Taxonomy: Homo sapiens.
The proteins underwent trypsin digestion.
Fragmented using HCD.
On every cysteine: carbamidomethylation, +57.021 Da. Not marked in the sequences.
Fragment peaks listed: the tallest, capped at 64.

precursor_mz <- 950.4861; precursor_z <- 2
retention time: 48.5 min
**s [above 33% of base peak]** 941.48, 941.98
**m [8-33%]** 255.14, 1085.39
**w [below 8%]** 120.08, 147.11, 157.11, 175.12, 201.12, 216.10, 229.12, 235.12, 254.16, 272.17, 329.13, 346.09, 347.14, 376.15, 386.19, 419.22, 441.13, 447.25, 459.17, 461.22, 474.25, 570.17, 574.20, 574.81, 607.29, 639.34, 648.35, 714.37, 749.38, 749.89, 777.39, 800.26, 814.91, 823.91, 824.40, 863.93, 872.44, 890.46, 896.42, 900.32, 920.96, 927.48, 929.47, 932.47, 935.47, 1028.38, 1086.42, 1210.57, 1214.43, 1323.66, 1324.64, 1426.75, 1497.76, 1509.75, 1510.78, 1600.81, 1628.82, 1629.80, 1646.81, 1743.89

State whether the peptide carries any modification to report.
None.

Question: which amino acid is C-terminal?
Arginine (R).

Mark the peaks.
175.12: y1, 272.17: y2, 474.25: y4, 896.42: y8, 1210.57: y12, 1323.66: y13, 1509.75: y15, 1646.81: y16, 823.91: y16++, 1743.89: y17, 872.44: y17++, 254.16: b2, 574.81: b12++, 648.35: b13++, 1426.75: b14, 1497.76: b15, 749.38: b15++, 1628.82: b16, 814.91: b16++, 157.11: y1-H2O, 255.14: y2-NH3, 386.19: y3-NH3, 1629.80: y16-NH3, 863.93: y17-NH3++, 461.22: b4-NH3, 639.34: b13-H2O++, 1600.81: a16, 941.48: precursor-H2O++, 941.98: precursor-NH3++, 201.12: int(SL), 235.12: int(PH), 120.08: imm F

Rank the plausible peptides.
RPHSVIGGSLGSFMAMPR (99%)

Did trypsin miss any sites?
None.

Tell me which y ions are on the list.
y1, y2, y4, y8, y12, y13, y15, y16 and y17.

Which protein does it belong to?
Cyclin-dependent kinase 17 (CDK17, Q00537), residues 72 to 89.

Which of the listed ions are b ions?
b2, b12, b13, b14, b15 and b16.